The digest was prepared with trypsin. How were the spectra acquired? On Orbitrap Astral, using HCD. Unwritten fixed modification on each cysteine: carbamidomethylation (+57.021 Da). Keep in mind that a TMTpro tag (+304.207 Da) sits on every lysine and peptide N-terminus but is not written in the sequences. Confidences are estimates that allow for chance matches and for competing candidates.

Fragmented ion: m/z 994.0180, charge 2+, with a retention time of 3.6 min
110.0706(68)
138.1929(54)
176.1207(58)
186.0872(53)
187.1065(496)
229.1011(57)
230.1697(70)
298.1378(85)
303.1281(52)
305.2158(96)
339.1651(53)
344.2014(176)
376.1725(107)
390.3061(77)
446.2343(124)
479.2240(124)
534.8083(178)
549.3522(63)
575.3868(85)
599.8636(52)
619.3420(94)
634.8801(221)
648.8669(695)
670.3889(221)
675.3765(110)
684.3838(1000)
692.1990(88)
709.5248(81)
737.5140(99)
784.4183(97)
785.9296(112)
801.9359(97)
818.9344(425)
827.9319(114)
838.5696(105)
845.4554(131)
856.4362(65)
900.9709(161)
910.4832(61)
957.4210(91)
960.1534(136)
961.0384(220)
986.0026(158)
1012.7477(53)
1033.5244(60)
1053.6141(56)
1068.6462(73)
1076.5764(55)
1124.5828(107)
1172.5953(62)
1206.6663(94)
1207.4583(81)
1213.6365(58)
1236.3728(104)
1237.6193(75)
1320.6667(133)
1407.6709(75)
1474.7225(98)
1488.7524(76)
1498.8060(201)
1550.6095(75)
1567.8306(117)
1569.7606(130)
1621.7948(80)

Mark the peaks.
187.1065 (y2 +PA) | 737.5140 (b1 +K) | 838.5696 (b2 +T) | 648.8669 (b6^2+) | 684.3838 (b7^2+ +A) | 1498.8060 (b8 +M) | 900.9709 (b11^2+ +SSQ) | 298.1378 (y3-NH3) | 675.3765 (b7-H2O^2+) | 1567.8306 (b9-H2O) | 784.4183 (b9-H2O^2+) | 827.9319 (b10-H2O^2+) | 709.5248 (a1) | 303.1281 (int. SSQ) | 305.2158 (whole tag)

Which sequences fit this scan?
KTDDVEAMSSQPA
Match confidence: very high
Runners-up: none in contention

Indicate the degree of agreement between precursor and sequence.
The mass error is -0.5 ppm, as the calculated m/z is 994.0185.